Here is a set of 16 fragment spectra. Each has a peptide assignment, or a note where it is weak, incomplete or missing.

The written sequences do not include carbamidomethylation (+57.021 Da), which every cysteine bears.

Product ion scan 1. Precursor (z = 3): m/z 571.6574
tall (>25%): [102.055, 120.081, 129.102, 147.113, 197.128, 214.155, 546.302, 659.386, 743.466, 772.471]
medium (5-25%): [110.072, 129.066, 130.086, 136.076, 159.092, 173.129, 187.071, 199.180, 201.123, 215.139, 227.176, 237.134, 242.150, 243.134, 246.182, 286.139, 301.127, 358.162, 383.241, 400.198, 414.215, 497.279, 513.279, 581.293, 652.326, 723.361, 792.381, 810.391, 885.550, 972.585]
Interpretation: QILEDAASLIIYHVK [99%]
Molecular formula: C79H129N19O23
Precursor mass error: -0.3 ppm
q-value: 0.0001
Order taken from the database: Q1-I2, L3-A7
Assigned peaks: y1+ 147.113, y2+ 246.182, y3+ 383.241, y4+ 546.302, y5+ 659.386, y6+ 772.471, y7+ 885.550, y8+ 972.585, b2+ 242.150, y1-H2O+ 129.102, y1-NH3+ 130.086, b5-H2O+ 581.293, b6-H2O+ 652.326, b7-H2O+ 723.361, b8-H2O+ 810.391, a2+ 214.155, internal-SL-CO 173.129, internal-DA 187.071, internal-IL-CO 199.180, internal-SL 201.123, internal-LE-CO 215.139, internal-IL 227.176, internal-HV 237.134, internal-LE 243.134, internal-YH 301.127, internal-LED 358.162, internal-YHV 400.198, internal-IYH 414.215, internal-IYHV 513.279, imm. E 102.055, imm. H 110.072, imm. Y 136.076

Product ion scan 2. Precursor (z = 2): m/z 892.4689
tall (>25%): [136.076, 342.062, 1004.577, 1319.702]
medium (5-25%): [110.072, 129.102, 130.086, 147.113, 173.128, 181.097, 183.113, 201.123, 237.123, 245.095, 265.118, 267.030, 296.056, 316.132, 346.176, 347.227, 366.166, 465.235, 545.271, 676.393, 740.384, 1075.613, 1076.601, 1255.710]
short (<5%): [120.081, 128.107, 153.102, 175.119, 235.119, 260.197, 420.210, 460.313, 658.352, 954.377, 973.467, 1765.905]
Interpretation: VTYTPM(+15.99)APGNYLISIK [99%]
Molecular formula: C82H130N18O24S
Precursor mass error: +0.4 ppm
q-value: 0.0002
Order taken from the database: V1-T2, Y3-T4, P5-M6, P8-L12
Assigned peaks: y1+ 147.113, y2+ 260.197, y3+ 347.227, y4+ 460.313, y9+ 1004.577, y10+ 1075.613, y12+ 1319.702, b2+ 201.123, b4+ 465.235, y1-H2O+ 129.102, y1-NH3+ 130.086, y12-CH4SO+ 1255.710, b2-H2O+ 183.113, b3-H2O+ 346.176, a2+ 173.128, internal-TY-CO 237.123, internal-PM(+15.99) 245.095, internal-TY 265.118, internal-PM(+15.99)A 316.132, internal-TYT 366.166, internal-PGNYL 545.271, internal-PGNYLI 658.352, imm. Y 136.076

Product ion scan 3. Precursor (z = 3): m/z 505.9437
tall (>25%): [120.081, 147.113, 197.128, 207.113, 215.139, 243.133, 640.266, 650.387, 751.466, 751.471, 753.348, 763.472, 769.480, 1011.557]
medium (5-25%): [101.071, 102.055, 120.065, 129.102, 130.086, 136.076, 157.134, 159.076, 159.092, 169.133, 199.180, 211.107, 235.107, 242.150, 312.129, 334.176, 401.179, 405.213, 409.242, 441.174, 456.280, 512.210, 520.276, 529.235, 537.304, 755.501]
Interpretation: SSHEAQLILQYVK [99%]
Molecular formula: C68H110N18O21
Precursor mass error: -0.0 ppm
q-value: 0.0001
Order taken from the database: S1-H3, Y11-V12
Assigned peaks: y1+ 147.113, y3+ 409.242, y4+ 537.304, y5+ 650.387, y6+ 763.472, b3+ 312.129, b4+ 441.174, b5+ 512.210, b6+ 640.266, b7+ 753.348, y1-H2O+ 129.102, y1-NH3+ 130.086, y4-NH3+ 520.276, internal-LQY 405.213, imm. Q 101.071, imm. E 102.055, imm. Y 136.076

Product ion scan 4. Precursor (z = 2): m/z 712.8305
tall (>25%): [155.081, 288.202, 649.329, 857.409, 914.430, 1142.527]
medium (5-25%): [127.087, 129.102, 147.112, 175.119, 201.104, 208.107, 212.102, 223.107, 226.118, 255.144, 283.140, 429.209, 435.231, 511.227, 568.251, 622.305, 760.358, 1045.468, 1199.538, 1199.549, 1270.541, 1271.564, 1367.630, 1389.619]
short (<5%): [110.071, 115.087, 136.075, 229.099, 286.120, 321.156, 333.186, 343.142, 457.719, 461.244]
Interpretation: GPAGPMGPP(+15.99)GEQGTR [99%]
Molecular formula: C58H93N19O21S
Precursor mass error: -3.5 ppm
Order taken from the database: P9-E11, G13-T14
Assigned peaks: y1+ 175.119, y3+ 333.186, y4+ 461.244, y7+ 760.358, y8+ 857.409, y8++ 429.209, y9+ 914.430, y9++ 457.719, y10+ 1045.468, y11+ 1142.527, y12+ 1199.549, y14+ 1367.630, b2+ 155.081, b3+ 226.118, b4+ 283.140, b6+ 511.227, b7+ 568.251, b3-H2O+ 208.107, a2+ 127.087, a4+ 255.144, internal-PM-CO 201.104, internal-PM 229.099, internal-GPM 286.120, internal-GPMG 343.142

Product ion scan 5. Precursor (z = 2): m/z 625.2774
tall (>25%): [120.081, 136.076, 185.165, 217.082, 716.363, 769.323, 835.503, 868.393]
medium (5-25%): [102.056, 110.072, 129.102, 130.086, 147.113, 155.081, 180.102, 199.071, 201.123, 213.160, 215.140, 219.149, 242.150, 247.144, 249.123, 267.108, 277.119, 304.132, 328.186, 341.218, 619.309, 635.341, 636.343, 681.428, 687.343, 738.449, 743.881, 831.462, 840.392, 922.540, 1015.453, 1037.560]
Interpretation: HETWSGAVFES [90%]
Molecular formula: C56H76N14O19
Precursor mass error: -0.7 ppm
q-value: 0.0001
Order taken from the database: H1-E2, T3-A7, E10-S11
Assigned peaks: b2+ 267.108, b7+ 769.323, b8+ 868.393, b9+ 1015.453, y2-H2O+ 217.082, imm. E 102.056, imm. H 110.072, imm. F 120.081

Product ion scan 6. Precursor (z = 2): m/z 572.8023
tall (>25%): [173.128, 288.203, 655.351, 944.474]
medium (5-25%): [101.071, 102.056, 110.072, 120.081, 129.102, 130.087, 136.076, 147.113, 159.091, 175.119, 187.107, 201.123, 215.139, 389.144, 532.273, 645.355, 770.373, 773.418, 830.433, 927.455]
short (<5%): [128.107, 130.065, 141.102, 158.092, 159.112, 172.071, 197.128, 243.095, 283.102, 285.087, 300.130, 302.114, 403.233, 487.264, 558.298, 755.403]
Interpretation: SINGQIEDIR [99%]
Molecular formula: C47H81N15O18
Precursor mass error: +1.4 ppm
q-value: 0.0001
Order taken from the database: S1-I2
Assigned peaks: y1+ 175.119, y2+ 288.203, y3+ 403.233, y4+ 532.273, y5+ 645.355, y6+ 773.418, y7+ 830.433, y8+ 944.474, b2+ 201.123, y1-NH3+ 158.092, y6-H2O+ 755.403, y8-NH3+ 927.455, a2+ 173.128, internal-NG 172.071, internal-NGQ 300.130, imm. Q 101.071, imm. E 102.056

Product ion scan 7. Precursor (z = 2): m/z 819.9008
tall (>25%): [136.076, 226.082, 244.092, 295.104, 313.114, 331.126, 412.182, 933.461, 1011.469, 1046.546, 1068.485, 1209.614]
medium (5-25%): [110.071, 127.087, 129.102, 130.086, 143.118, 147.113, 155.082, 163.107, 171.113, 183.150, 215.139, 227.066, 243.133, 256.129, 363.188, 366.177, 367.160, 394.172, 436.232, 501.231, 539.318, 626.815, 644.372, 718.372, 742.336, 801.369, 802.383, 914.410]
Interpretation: ENSVYLSQNQLSEK [99%]
Molecular formula: C69H111N19O27
Precursor mass error: -1.6 ppm
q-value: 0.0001
Order taken from the database: E1-N2, S7-Q8, N9-L11, S12-E13
Assigned peaks: y1+ 147.113, y3+ 363.188, y6+ 718.372, y8+ 933.461, y9+ 1046.546, y10+ 1209.614, b2+ 244.092, b3+ 331.126, y1-H2O+ 129.102, y1-NH3+ 130.086, b2-H2O+ 226.082, b2-NH3+ 227.066, b3-H2O+ 313.114, b4-H2O+ 412.182, imm. Y 136.076

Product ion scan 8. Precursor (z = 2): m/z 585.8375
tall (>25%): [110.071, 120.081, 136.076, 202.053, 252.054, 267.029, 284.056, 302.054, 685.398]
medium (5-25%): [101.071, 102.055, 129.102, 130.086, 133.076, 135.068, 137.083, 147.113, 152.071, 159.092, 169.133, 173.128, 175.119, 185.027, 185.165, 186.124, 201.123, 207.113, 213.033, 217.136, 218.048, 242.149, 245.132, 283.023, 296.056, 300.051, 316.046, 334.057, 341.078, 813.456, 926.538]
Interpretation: IMIQPTAAAVR [90%]
Molecular formula: C51H91N15O14S
Precursor mass error: +1.2 ppm
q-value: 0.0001
Order taken from the database: I1-M2, P5-V10
Assigned peaks: y1+ 175.119, y7+ 685.398, y8+ 813.456, y9+ 926.538, b2+ 245.132, a2+ 217.136, imm. Q 101.071

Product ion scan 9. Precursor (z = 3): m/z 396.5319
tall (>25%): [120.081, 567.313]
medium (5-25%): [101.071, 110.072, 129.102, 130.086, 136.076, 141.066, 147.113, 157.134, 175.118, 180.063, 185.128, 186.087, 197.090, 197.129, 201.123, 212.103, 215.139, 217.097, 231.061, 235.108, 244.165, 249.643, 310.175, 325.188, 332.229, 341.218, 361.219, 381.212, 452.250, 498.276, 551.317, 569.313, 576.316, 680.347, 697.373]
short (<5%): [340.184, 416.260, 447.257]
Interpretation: FDDIQAHSVR [99%]
Molecular formula: C51H78N16O17
Precursor mass error: +0.7 ppm
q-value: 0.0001
Order taken from the database: F1-I4, S8-V9
Assigned peaks: y1+ 175.118, y3+ 361.219, y4+ 498.276, y4++ 249.643, y5+ 569.313, y6+ 697.373, y6-NH3+ 680.347, y6-H2O++ 340.184, a2+ 235.108, imm. Q 101.071, imm. H 110.072, imm. F 120.081

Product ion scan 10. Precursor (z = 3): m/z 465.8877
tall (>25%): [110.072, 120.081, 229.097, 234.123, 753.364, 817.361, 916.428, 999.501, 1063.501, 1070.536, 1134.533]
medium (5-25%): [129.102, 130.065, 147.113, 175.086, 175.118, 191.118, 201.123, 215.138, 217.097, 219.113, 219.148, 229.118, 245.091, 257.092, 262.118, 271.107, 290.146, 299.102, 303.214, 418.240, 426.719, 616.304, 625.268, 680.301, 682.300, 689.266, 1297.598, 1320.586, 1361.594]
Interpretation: NFAFVHM(+15.99)DDRK [99%]
Molecular formula: C61H90N18O18S
Precursor mass error: +0.8 ppm
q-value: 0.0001
Order taken from the database: N1-F2, M7-D8
Assigned peaks: y1+ 147.113, y2+ 303.214, y3+ 418.240, y5+ 680.301, y6+ 817.361, y7+ 916.428, y8+ 1063.501, y9+ 1134.533, b2+ 262.118, b10++ 625.268, y1-H2O+ 129.102, y5-CH4SO+ 616.304, y6-CH4SO+ 753.364, y8-CH4SO+ 999.501, y9-CH4SO+ 1070.536, b2-NH3+ 245.091, a2+ 234.123, internal-FA-CO 191.118, internal-FA 219.113, imm. H 110.072, imm. F 120.081

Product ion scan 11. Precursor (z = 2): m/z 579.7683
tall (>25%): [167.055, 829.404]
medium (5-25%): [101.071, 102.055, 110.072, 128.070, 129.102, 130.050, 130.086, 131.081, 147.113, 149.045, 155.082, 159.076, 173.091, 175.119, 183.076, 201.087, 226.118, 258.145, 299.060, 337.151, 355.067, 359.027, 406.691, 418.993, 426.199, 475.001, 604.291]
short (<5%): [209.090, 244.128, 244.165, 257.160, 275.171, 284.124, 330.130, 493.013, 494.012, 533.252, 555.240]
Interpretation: EAEPQAEEQK [99%]
Molecular formula: C47H75N13O21
Precursor mass error: +1.7 ppm
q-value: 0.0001
Order taken from the database: E1-A2, P4-Q5
Assigned peaks: y1+ 147.113, y2+ 275.171, y4+ 533.252, y5+ 604.291, y7+ 829.404, b2+ 201.087, b3+ 330.130, b5+ 555.240, y1-H2O+ 129.102, y1-NH3+ 130.086, y2-H2O+ 257.160, y2-NH3+ 258.145, y7-NH3++ 406.691, b2-H2O+ 183.076, a1+ 102.055, a2+ 173.091, internal-PQ 226.118, internal-AEPQ 426.199, imm. Q 101.071

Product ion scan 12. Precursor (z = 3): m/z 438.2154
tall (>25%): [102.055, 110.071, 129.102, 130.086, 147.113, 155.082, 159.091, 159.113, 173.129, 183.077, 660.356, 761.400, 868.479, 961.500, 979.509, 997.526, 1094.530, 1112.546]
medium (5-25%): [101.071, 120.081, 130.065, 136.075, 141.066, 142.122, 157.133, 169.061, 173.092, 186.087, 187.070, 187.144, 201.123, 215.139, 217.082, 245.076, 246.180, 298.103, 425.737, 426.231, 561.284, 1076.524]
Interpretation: EADEWERLHK [90%]
Molecular formula: C57H85N17O19
Precursor mass error: +2.7 ppm
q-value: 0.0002
Order taken from the database: E1-A2, W5-H9
Assigned peaks: y1+ 147.113, y6+ 868.479, y7+ 997.526, y8+ 1112.546, y1-H2O+ 129.102, y1-NH3+ 130.086, y6-H2O++ 425.737, y6-NH3++ 426.231, y7-H2O+ 979.509, y8-H2O+ 1094.530, b2-H2O+ 183.077, b3-H2O+ 298.103, a1+ 102.055, a2+ 173.092, internal-AD 187.070, internal-DE-CO 217.082, internal-DE 245.076, imm. H 110.071, imm. W 159.091

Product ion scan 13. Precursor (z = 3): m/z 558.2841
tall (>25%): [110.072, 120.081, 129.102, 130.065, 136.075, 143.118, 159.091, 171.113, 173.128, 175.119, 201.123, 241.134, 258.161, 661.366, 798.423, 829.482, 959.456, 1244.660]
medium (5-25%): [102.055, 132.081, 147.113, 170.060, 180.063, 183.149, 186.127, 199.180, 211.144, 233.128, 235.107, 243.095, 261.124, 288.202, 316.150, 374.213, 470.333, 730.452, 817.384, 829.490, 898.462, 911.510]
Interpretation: WATELIAAFEEHQK [60%]
Assigned peaks: y1+ 147.113, y6+ 817.384, y8+ 959.456, y1-H2O+ 129.102, imm. E 102.055, imm. H 110.072, imm. F 120.081, imm. W 159.091

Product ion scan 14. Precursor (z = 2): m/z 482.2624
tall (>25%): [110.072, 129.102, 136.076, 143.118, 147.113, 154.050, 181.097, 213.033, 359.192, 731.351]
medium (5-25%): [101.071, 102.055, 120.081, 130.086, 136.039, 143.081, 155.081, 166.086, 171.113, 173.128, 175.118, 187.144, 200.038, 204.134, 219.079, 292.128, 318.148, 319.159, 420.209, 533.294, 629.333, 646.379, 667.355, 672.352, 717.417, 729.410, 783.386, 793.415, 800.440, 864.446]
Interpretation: VAM(+15.99)IITDGK [99%]
Molecular formula: C41H74N10O14S
Precursor mass error: -0.4 ppm
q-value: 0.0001
Order taken from the database: none
Assigned peaks: y1+ 147.113, y2+ 204.134, y3+ 319.159, y4+ 420.209, y5+ 533.294, y6+ 646.379, y7+ 793.415, y8+ 864.446, b2+ 171.113, b3+ 318.148, y1-H2O+ 129.102, y1-NH3+ 130.086, y7-CH4SO+ 729.410, a2+ 143.118

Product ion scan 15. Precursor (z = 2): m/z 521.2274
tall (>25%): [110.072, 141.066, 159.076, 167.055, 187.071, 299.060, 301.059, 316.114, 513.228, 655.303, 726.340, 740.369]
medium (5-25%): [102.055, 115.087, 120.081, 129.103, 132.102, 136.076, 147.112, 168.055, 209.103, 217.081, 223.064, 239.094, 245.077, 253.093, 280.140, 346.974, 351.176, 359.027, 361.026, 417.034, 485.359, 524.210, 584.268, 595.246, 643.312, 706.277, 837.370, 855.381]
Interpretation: ADEAAAHDEL [99%]
Molecular formula: C42H64N12O19
Precursor mass error: -0.8 ppm
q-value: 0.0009
Order taken from the database: A1-D2, H7-E9
Assigned peaks: y1+ 132.102, y4+ 513.228, y5+ 584.268, y6+ 655.303, y7+ 726.340, y8+ 855.381, b2+ 187.071, b3+ 316.114, y8-H2O+ 837.370, a2+ 159.076, internal-AAH 280.140, internal-AAAH 351.176, imm. E 102.055, imm. H 110.072

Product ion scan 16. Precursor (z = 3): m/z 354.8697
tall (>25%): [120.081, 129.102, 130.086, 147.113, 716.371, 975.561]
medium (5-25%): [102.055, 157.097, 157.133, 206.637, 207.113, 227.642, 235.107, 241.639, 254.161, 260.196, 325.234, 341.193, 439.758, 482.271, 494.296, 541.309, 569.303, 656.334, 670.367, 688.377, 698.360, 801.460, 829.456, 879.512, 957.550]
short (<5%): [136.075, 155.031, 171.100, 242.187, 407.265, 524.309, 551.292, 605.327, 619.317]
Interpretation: SPRVESFIK [99%]
Molecular formula: C48H79N13O14
Precursor mass error: +0.3 ppm
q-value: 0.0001
Order taken from the database: V4-E5
Assigned peaks: y1+ 147.113, y2+ 260.196, y3+ 407.265, y4+ 494.296, y7++ 439.758, y8+ 975.561, b3+ 341.193, b3++ 171.100, b5+ 569.303, b6+ 656.334, y1-H2O+ 129.102, y1-NH3+ 130.086, y2-H2O+ 242.187, y5-H2O+ 605.327, y8-H2O+ 957.550, b5-H2O+ 551.292, a2+ 157.097, a5+ 541.309, internal-SF-CO 207.113, internal-SF 235.107, internal-PR 254.161, internal-PRVE 482.271, internal-PRVESF 716.371, imm. E 102.055, imm. F 120.081

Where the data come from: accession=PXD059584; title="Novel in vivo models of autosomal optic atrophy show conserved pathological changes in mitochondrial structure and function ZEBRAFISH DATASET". This one is from Danio rerio. The study tests how loss of Opa1, the gene behind autosomal optic atrophy, affects mitochondrial proteins in vivo, using zebrafish opa1 crispant larvae. Heads of opa1 crispant and buffer-injected control larvae at about 123 hours post fertilisation were compared by label-free proteomics. The proteins underwent trypsin digestion. Recorded on Q Exactive. These are deconvoluted peaks, so an ion of higher charge, the precursor included, can appear at its 1+ m/z.